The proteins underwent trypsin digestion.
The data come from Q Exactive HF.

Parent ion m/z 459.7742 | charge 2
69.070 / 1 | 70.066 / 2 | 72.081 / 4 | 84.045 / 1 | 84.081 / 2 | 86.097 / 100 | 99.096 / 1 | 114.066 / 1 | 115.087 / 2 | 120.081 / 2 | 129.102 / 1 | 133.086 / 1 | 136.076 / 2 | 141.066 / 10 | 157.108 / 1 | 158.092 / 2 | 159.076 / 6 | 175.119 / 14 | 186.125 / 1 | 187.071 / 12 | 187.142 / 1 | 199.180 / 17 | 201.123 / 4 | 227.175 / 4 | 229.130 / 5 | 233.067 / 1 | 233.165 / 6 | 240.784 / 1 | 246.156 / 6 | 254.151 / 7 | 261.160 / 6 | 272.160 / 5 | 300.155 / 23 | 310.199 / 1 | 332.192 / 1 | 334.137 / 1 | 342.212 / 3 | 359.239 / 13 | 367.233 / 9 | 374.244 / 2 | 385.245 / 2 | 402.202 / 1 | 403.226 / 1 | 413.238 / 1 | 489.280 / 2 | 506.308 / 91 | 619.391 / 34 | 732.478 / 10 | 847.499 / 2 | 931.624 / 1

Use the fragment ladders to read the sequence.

At charge 2+, a precursor m/z of 459.7742 gives a neutral mass of 917.534 Da.

In the y series, reading runs from the C-terminus and begins at water plus a proton (19.018):
y1 175.119: +156.101 = R
y2 246.156: +71.037 = A
y3 359.239: +113.083 = L/I
y4 506.308: +147.069 = F
y5 619.391: +113.083 = L/I
y6 732.478: +113.087 = L/I
y7 847.499: +115.021 = D
What is left from the last y ion to MH+: 71.04 = A

b series from the N-terminal end, starting value H+ (1.007):
b ion 187.071: +186.064 = possibly W, or A + D, or E + G
b ion 300.155: +113.084 = L/I
b ion 413.238: +113.083 = L/I

The peptide ADLIFIAR is the match, with a theoretical mass of 917.533 Da. The masses do not tell L from I, so that choice is not read from the ladders.

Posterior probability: 99%
Fragment ions: 175.119 [y1], 246.156 [y2], 359.239 [y3], 506.308 [y4], 619.391 [y5], 310.199 [y5++], 732.478 [y6], 847.499 [y7], 187.071 [b2], 300.155 [b3], 413.238 [b4], 157.108 [y1-H2O], 158.092 [y1-NH3], 229.130 [y2-NH3], 342.212 [y3-NH3], 489.280 [y4-NH3], 159.076 [a2], 272.160 [a3], 385.245 [a4], 199.180 [internal LI-CO], 227.175 [internal LI], 233.165 [internal IF-CO], 261.160 [internal IF], 374.244 [internal LIF], 86.097 [imm. L/I], 120.081 [imm. F]